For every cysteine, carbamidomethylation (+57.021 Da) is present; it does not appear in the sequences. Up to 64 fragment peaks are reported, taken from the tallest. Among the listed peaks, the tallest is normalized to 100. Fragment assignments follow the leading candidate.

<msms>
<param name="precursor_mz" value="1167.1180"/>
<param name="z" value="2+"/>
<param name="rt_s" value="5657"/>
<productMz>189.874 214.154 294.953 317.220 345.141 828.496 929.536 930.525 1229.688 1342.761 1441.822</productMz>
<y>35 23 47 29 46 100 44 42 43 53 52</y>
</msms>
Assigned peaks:
317.22: y3 +GLK
828.50: y9
929.54: y10 +T
1229.69: y13 +NSV
1342.76: y14 +L
1441.82: y15 +V
345.14: b4
930.53: y10 isotope
Sequence: DTAGYGVDIVLNSVTGAAQLAGLK
Est. probability: 90%
Other contenders: nothing close
Modifications: none | Precursor mass error: -2.6 ppm | Matched intensity: 80% | Bonds covered: 7 of 23 | From protein: Mycocerosic acid synthase-like polyketide synthase (pks5, O53901)

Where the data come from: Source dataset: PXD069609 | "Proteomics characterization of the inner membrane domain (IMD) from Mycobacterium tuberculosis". In terms of species, the sample is from Mycobacterium tuberculosis TBR27. Sample conditions: material: inner membrane domain fraction; medium: Middlebrook 7H9 with OADC. The protein sample was treated with trypsin for digestion. Acquisition instrument: Q Exactive.